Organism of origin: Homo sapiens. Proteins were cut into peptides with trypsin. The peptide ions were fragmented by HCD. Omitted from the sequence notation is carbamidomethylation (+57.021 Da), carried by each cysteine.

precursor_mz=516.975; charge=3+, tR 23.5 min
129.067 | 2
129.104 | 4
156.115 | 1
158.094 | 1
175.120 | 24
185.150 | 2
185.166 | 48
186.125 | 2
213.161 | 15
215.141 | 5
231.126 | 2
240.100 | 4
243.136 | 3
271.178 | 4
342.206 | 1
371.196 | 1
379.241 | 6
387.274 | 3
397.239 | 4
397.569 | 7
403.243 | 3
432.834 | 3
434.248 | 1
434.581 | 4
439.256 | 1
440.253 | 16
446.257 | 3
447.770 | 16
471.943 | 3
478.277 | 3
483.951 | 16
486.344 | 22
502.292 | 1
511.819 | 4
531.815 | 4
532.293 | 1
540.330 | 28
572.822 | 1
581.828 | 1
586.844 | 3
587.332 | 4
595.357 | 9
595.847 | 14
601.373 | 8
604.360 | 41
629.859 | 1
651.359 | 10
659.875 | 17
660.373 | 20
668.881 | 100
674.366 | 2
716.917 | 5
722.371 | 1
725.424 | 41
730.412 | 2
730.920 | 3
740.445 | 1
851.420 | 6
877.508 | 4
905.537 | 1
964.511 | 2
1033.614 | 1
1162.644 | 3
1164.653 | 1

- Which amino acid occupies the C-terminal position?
  R (arginine).

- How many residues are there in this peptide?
  Residues: 13.

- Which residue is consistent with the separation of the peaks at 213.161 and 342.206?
  Taking the difference yields 129.045, in agreement with glutamate (E), residue mass 129.043.

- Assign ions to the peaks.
  - y11(2+), 668.88
- a2, 185.17
- y12(2+), 725.42
- y10(2+), 604.36
- y9(2+), 540.33
- y1, 175.12
- y4, 486.34
- y11-NH3(2+), 660.37
- y11-H2O(2+), 659.88
- y7(2+), 447.77
- y12(3+), 483.95
- b2, 213.16
- y10-NH3(2+), 595.85
- y10-H2O(2+), 595.36
- y5, 601.37
- y6(2+), 379.24
- y12-NH3(2+), 716.92
- int LE-CO, 215.14
- y2-NH3, 271.18
- y7-NH3, 877.51
- y8(2+), 511.82
- y9-NH3(2+), 531.82
- y11(3+), 446.26
- y3, 387.27
- y10(3+), 403.24
- b10, 1162.64
- int LE, 243.14
- int GK, 186.13
- y6-NH3, 740.45
- b10(2+), 581.83
- b3, 342.21
- b9(2+), 532.29
- b10-H2O(2+), 572.82
- y1-NH3, 158.09
- y7-NH3(2+), 439.26
- int LEQ, 371.20

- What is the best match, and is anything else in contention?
  #1 VLEQGKHRDVVIR - 0.99